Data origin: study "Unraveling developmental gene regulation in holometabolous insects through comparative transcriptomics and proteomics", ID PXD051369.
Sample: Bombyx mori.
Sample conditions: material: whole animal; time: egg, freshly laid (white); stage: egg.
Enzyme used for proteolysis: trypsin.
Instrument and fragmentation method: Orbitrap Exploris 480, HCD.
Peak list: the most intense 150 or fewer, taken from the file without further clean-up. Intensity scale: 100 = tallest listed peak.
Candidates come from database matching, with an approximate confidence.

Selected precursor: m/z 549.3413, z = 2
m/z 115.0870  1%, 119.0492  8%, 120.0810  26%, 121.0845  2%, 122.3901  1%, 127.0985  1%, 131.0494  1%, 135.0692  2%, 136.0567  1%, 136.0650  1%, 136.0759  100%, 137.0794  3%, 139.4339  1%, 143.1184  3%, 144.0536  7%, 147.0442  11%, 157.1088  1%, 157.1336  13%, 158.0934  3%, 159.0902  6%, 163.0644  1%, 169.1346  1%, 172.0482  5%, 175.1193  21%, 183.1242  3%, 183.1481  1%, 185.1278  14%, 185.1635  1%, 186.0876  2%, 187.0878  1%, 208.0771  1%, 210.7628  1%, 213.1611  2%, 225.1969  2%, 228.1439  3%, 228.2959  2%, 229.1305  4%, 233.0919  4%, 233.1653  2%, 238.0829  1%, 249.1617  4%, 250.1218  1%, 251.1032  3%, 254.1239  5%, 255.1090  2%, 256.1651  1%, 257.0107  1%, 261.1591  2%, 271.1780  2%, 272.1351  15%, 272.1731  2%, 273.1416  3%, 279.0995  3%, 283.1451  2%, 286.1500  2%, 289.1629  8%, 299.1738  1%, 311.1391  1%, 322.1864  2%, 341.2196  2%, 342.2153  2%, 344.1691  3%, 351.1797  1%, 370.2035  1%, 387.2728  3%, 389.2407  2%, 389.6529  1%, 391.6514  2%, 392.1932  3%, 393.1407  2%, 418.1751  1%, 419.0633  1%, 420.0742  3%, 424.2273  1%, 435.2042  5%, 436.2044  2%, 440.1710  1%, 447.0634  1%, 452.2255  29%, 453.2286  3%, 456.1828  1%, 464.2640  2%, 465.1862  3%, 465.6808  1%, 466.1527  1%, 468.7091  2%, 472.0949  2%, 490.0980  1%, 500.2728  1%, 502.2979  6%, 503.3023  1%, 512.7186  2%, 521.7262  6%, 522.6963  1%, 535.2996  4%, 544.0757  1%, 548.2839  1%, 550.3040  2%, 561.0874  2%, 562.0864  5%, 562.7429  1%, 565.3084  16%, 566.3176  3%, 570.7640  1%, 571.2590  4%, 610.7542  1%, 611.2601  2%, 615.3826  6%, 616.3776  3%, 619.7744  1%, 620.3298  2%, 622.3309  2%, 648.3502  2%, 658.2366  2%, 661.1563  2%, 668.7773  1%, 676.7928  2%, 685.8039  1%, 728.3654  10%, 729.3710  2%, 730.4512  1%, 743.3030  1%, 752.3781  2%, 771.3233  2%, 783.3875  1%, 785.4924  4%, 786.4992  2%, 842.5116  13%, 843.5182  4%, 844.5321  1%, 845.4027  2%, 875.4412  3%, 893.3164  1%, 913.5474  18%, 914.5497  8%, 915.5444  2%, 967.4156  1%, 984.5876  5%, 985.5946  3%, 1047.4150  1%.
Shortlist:
- LAAGGLLDVLR, fairly high, 90%
Modifications: none
Elemental formula: C49H88N14O14
Calculated mass: 1096.6604 Da
Mass error: +6.9 ppm
Bond coverage: 9 of 10
Order taken from the database: V9-L10
Peak annotations: y1 at 175.1193 | y9 at 913.5474 | b2 at 185.1278 | a2 at 157.1336 | y8 at 842.5116 | y9 iso1 at 914.5497 | y5 at 615.3826 | y4 at 502.2979 | y10 at 984.5876 | y8 iso1 at 843.5182 | y7 at 785.4924 | y3 at 387.2728 | y1-NH3 at 158.0934 | y10 iso1 at 985.5946 | y2-NH3 at 271.1780 | internal GGLL at 341.2196 | internal AGG at 186.0876 | a5 at 342.2153 | y7 iso1 at 786.4992 | internal AGGL at 299.1738 | b5 at 370.2035 | b3 at 256.1651 | y1-H2O at 157.1088 | y4 iso1 at 503.3023